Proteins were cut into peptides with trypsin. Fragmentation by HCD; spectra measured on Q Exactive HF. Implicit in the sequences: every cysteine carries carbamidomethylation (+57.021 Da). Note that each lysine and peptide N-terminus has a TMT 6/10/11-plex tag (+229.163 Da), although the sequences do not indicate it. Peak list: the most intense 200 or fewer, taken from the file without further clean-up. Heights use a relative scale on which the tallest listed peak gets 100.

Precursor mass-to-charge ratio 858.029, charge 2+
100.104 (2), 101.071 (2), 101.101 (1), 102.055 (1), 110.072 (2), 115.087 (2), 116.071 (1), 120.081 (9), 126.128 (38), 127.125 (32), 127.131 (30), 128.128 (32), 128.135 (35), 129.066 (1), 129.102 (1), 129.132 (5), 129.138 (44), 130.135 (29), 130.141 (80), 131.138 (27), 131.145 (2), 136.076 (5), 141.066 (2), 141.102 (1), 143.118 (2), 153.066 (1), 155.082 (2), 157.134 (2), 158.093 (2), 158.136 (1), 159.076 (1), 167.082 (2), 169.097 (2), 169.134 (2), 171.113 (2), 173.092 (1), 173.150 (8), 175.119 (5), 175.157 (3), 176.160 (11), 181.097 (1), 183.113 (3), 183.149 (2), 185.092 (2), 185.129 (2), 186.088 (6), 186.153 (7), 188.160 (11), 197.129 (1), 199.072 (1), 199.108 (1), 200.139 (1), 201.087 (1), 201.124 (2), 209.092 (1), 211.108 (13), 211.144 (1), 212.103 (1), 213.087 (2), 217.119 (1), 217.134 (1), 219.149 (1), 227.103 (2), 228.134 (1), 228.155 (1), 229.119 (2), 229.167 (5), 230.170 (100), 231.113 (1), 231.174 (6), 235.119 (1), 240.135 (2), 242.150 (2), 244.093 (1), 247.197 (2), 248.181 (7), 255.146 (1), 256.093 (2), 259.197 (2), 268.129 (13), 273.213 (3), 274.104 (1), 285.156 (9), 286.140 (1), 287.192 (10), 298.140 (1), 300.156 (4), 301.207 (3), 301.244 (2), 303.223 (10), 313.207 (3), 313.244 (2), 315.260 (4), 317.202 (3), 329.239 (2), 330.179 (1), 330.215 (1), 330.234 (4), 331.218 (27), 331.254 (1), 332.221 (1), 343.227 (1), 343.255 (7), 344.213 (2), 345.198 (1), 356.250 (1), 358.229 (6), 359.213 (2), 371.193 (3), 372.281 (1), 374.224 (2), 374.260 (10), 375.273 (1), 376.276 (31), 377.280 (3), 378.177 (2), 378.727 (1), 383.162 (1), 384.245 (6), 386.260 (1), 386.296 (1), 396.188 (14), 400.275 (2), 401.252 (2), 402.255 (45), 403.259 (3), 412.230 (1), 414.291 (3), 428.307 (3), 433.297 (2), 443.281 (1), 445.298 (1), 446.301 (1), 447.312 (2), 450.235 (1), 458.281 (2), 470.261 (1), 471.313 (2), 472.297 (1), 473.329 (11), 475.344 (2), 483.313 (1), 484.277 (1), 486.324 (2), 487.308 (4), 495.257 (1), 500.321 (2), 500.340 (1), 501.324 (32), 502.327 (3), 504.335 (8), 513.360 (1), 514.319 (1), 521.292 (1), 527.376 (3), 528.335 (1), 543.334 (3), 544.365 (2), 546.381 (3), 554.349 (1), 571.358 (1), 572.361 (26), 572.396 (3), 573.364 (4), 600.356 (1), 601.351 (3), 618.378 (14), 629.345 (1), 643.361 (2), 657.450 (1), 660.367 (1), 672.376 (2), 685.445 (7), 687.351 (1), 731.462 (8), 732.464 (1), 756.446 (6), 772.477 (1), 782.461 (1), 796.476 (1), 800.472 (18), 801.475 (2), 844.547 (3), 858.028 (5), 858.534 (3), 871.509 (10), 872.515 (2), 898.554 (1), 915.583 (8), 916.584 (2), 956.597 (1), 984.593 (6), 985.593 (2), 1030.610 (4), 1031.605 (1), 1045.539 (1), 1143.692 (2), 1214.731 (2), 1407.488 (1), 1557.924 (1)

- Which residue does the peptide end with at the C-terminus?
  K = lysine.

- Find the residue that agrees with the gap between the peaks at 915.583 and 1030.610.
  Peak-to-peak difference 115.027; matches aspartate (D), residue mass 115.027.

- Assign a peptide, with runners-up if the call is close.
  - TAVAIDAIINQK, 99%

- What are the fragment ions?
  376.28: y1; 504.34: y2; 618.38: y3; 731.46: y4; 844.55: y5; 915.58: y6; 1030.61: y7; 1143.69: y8; 1214.73: y9; 331.22: b1; 402.26: b2; 501.32: b3; 572.36: b4; 685.45: b5; 800.47: b6; 871.51: b7; 984.59: b8; 486.32: y2-H2O; 487.31: y2-NH3; 601.35: y3-NH3; 898.55: y6-NH3; 384.25: b2-H2O; 483.31: b3-H2O; 554.35: b4-H2O; 782.46: b6-H2O; 303.22: a1; 374.26: a2; 473.33: a3; 544.37: a4; 657.45: a5; 772.48: a6; 956.60: a8; 858.03: parent++; 143.12: AV-CO internal; 157.13: AI-CO internal; 171.11: AV internal; 185.13: AI internal; 200.14: IN-CO internal; 201.12: ID-CO internal; 228.13: IN internal; 229.12: ID internal; 242.15: AVA internal; 300.16: AID internal; 371.19: AIDA internal; 101.07: imm. Q; 230.17: tag ion; 126.13: reporter; 127.13: reporter; 127.13: reporter; 128.13: reporter; 128.14: reporter; 129.13: reporter; 129.14: reporter; 130.14: reporter; 130.14: reporter; 131.14: reporter; 131.15: reporter; 231.17: tag ion M+1; 332.22: b1 M+1; 377.28: y1 M+1; 403.26: b2 M+1; 502.33: b3 M+1; 573.36: b4 M+1; 732.46: y4 M+1; 801.48: b6 M+1; 858.53: parent++ M+1; 872.52: b7 M+1; 916.58: y6 M+1; 985.59: b8 M+1; 1031.61: y7 M+1

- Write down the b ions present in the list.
  b1, b2, b3, b4, b5, b6, b7 and b8.

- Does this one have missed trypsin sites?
  Missed sites: 0.

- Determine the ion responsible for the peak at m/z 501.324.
  For m/z 501.324, the assignment is b3: the first 3 residues (TAV), charge 1+.

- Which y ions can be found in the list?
  y1, y2, y3, y4, y5, y6, y7, y8 and y9.